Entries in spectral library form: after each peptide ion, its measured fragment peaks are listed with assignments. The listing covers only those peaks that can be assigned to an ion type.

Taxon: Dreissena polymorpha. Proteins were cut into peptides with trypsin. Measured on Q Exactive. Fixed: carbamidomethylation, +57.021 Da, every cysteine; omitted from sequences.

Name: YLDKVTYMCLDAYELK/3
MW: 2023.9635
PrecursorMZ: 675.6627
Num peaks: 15
147.113 65 y1
249.159 87 a2
260.197 63 y2
277.155 27 b2
350.134 30 internal DAY
371.229 31 y3-H2O
389.238 24 y3
479.177 30 internal DAYE
552.302 40 y4
623.343 54 y5
720.383 32 b6
738.364 100 y6
851.447 52 y7
883.460 39 b7
1011.479 57 y8
Confidence: very high, 99%